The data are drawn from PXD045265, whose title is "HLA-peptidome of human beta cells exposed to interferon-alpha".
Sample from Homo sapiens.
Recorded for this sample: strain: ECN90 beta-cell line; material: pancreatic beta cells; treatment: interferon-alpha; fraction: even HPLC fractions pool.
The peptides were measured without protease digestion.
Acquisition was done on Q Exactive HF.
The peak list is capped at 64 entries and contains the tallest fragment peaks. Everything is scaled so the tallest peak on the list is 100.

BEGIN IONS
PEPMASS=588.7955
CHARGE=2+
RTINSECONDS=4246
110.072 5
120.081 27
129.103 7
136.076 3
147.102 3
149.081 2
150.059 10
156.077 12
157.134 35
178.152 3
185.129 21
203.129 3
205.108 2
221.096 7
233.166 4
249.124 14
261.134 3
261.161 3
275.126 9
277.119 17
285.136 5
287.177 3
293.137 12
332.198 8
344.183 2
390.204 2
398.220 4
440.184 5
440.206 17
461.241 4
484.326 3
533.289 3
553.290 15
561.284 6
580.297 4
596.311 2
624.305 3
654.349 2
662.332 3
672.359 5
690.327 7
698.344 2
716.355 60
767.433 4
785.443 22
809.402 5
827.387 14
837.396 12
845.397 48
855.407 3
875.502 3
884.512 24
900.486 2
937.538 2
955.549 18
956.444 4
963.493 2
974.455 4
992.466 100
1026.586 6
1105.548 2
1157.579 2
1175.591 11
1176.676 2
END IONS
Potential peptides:
1) ALFEYIFHH | 99%
Mods: none | Error: +0.1 ppm | Matched intensity: 70% | Cleavages seen: 8 of 8 | Taxon: Homo sapiens | Residues the ladder does not order: none
Interpreted peaks: 156.077 y1, 293.137 y2, 440.206 y3, 553.290 y4, 716.355 y5, 845.397 y6, 992.466 y7, 1105.548 y8, 185.129 b2, 332.198 b3, 461.241 b4, 624.305 b5, 275.126 y2-H2O, 827.387 y6-H2O, 974.455 y7-H2O, 157.134 a2, 596.311 a5, 233.166 internal LF-CO, 249.124 internal FE-CO, 261.161 internal LF, 277.119 internal FE, 285.136 internal FH, 390.204 internal LFE, 398.220 internal IFH, 440.184 internal FEY, 561.284 internal YIFH, 110.072 Imm-H, 120.081 Imm-F, 136.076 Imm-Y